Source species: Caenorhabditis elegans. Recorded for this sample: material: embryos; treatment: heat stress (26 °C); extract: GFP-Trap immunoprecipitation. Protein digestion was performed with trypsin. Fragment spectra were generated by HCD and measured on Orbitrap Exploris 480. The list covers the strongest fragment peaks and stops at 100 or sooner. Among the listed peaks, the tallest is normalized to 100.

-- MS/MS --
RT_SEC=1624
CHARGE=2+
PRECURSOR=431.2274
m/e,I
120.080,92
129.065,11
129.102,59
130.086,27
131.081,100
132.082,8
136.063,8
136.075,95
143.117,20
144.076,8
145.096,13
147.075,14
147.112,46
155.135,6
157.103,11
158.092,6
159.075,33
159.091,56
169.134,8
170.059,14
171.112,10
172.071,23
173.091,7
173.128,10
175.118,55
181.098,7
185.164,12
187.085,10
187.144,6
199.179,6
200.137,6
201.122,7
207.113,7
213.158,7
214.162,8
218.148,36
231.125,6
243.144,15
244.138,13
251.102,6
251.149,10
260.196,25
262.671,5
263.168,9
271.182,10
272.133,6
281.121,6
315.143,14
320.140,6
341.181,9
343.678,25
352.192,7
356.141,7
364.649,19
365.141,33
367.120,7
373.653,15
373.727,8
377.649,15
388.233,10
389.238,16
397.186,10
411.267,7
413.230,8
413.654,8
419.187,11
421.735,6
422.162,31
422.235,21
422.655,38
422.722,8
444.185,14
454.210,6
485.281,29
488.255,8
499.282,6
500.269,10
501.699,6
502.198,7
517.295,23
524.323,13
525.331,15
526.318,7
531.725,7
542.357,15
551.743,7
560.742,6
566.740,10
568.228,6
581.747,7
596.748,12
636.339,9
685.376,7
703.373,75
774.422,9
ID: SAWQELK (prob. 99%)
Mods: none; Elemental formula: C39H60N10O12; Monoisotopic mass: 860.4392 Da; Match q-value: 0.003; Protein match: Spectrin beta chain (unc-70, E0AHA7); Organism: Caenorhabditis elegans; Observed mass: 860.440 Da; Stretches of unproven order: S1-A2
Peak identities: 131.081 = a2; 703.373 = y5; 129.102 = y1-H2O; 159.091 = imm W; 147.112 = y1; 159.075 = b2; 130.086 = y1-NH3; 343.678 = y5-NH3++; 260.196 = y2; 517.295 = y4; 389.238 = y3; 444.185 = int WQE; 500.269 = y4-NH3; 352.192 = y5++; 499.282 = y4-H2O